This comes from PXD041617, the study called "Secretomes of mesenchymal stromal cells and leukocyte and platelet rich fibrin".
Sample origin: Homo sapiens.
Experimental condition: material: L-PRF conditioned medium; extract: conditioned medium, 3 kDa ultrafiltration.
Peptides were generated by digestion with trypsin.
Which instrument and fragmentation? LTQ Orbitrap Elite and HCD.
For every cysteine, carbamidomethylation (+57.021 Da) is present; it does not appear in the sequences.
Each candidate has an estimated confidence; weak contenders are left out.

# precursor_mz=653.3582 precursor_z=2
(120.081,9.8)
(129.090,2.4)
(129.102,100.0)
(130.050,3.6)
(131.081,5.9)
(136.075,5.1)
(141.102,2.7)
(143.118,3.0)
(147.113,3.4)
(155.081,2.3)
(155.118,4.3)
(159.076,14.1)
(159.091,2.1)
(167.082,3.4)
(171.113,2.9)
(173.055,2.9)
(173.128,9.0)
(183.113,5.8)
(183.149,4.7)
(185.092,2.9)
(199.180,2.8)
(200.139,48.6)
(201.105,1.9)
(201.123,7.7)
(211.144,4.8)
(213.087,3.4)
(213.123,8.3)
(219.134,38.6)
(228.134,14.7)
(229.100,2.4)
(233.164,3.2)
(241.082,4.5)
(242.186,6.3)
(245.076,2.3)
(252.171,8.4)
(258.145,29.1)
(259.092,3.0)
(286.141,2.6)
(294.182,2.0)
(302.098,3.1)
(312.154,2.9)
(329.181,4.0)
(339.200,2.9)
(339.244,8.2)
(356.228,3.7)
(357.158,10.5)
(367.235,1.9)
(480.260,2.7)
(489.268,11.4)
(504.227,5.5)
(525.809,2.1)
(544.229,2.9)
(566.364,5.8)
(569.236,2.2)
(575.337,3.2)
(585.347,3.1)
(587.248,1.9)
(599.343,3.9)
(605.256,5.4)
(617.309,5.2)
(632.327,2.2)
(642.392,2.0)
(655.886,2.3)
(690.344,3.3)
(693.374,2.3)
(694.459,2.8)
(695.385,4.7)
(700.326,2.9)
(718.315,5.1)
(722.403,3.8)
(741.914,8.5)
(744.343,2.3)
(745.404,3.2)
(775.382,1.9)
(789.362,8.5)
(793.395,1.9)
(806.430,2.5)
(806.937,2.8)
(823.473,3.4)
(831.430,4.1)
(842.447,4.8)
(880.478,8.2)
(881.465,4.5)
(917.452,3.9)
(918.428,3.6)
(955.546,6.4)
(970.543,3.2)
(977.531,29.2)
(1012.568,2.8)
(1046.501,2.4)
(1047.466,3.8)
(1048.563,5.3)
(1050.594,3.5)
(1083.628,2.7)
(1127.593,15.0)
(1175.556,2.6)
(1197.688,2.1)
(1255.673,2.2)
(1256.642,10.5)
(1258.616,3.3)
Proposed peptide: SAVAPGTFSDLIK (99%)
Modifications: none
Mass error: +3.2 ppm
Share of listed intensity explained: 37%
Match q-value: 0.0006
Source protein: Platelet glycoprotein V (GP5, P40197)
Taxon: Homo sapiens
Order not fixed by the main ion series: S1-A2, G6-T7, S9-I12
Fragment assignments: y1 = 147.11, y5 = 575.34, y6 = 722.40, y8 = 880.48, y9 = 977.53, y9++ = 489.27, y10 = 1048.56, b2 = 159.08, b3 = 258.15, b4 = 329.18, y1-H2O = 129.10, y2-H2O = 242.19, y7-NH3 = 806.43, y9-H2O++ = 480.26, a2 = 131.08, internal AVAP = 339.20, internal PGTFSD = 605.26, imm(F) = 120.08